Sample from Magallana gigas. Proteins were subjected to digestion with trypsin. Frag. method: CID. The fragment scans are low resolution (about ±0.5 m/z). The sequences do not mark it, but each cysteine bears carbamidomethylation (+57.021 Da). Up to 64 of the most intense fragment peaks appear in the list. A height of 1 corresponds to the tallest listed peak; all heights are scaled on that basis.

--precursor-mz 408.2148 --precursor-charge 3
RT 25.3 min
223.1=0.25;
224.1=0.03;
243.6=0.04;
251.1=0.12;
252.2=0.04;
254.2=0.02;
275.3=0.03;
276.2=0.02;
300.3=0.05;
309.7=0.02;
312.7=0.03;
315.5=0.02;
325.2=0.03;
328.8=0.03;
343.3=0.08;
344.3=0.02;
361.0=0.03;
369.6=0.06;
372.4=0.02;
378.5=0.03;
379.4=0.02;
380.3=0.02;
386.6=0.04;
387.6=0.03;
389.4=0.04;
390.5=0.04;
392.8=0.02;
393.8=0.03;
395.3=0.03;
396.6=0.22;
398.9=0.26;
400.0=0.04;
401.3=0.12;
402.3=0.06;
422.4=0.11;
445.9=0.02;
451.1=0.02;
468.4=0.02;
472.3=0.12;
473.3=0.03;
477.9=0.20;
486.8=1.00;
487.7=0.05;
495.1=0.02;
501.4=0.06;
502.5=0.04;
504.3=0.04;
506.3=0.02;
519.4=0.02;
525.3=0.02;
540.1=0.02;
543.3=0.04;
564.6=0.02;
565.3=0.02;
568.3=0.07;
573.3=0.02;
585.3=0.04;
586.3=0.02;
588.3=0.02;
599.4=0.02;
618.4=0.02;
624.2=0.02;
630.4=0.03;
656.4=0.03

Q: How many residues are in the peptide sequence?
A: Residues: 11.

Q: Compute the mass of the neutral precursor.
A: First m/z − 1.00728, then × 3: 1221.623 Da.

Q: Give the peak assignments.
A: [(275.3, "y(2) +KK"), (501.4, "y(4) +PE"), (422.4, "y(8)++"), (486.8, "y(9)++ +E"), (251.1, "b(2) +SY"), (477.9, "y(9)-H2O++"), (401.3, "b(8)-H2O++"), (223.1, "a(2)")]

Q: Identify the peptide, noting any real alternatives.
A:
* SYEAGTLPEKK 99%

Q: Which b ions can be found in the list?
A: b2.

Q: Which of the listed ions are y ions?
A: y2, y4, y8 and y9.

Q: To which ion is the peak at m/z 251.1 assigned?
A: The peak at m/z 251.1 is the ion b(2), which here means the first 2 residues (SY), charge 1+.

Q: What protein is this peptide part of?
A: Talin-1 (A0A8W8NQ89), residues 2145 to 2155 (shared; other genes: 6).